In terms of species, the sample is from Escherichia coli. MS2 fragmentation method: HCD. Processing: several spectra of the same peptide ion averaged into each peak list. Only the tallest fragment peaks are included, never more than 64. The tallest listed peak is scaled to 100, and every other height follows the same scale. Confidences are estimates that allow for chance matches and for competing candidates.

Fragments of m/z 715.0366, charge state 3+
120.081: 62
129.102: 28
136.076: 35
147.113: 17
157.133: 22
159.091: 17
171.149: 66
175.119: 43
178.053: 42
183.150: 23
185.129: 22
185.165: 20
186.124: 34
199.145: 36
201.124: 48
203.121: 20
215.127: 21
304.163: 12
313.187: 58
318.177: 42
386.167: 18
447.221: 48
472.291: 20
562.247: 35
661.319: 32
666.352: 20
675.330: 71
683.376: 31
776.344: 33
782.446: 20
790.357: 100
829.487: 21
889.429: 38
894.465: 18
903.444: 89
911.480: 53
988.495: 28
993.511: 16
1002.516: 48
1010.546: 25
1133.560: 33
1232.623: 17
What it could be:
#1 VVNVGDVVEVMVLDIDE[Methyl]ER	toss-up
#2 VVNVGDVVEVMVLDIDEE[Methyl]R	long shot
#3 VVNVGDVVEVMVLDID[Methyl]EER	long shot
Source protein: Small ribosomal subunit protein bS1 (rpsA, P0AG67); Taxon: Escherichia coli
Peak identities for the leading candidate: y1 175.119; y2 304.163; y3 447.221; y4 562.247; y5 675.330; y6 790.357; y7 903.444; y8 1002.516; y9 1133.560; y10 1232.623; b2 199.145; b3 313.187; b7 683.376; b8 782.446; b9 911.480; b10 1010.546; b7-NH3 666.352; b9-NH3 894.465; b10-NH3 993.511; a2 171.149; internal-NVGD 386.167